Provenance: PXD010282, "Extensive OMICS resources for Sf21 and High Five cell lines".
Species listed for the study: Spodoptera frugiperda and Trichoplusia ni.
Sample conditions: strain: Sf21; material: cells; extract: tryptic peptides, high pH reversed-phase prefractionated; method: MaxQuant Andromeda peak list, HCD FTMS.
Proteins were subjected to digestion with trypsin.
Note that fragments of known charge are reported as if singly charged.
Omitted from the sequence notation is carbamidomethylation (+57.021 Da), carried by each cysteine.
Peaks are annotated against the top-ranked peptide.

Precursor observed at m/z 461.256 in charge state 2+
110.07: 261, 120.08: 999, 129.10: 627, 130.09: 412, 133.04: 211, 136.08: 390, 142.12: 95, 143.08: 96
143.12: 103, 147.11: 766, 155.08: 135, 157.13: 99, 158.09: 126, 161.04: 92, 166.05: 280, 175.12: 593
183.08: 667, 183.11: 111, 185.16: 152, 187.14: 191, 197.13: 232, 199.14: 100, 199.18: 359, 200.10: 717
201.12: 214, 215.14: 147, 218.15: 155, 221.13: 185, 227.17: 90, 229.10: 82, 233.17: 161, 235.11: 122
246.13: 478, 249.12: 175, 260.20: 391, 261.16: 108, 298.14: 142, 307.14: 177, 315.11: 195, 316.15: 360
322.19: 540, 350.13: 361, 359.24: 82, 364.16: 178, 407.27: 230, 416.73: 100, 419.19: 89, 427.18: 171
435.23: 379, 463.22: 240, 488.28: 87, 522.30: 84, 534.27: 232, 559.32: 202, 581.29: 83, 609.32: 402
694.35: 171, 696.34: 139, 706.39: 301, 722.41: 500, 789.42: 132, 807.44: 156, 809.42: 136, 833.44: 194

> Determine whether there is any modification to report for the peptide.
No.

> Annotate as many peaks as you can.
147.11 y(1) | 260.20 y(2) | 407.27 y(3) | 609.32 y(5) | 722.41 y(6) | 200.10 b(2) | 129.10 y(1)-H2O | 130.09 y(1)-NH3 | 833.44 y(7)-NH3 | 416.73 y(7)-H2O++ | 183.08 b(2)-NH3 | 298.14 internal-LSD-H2O | 316.15 internal-LSD | 350.13 internal-SDF | 463.22 internal-LSDF | 120.08 imm(F)

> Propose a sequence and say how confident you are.
AQLSDFIK (very high)

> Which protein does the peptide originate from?
Pericentrin isoform X1 (LOC118272101, A0A9R0D8B8, Spodoptera frugiperda), residues 467 to 474; the same sequence is also encoded elsewhere (other genes: 1).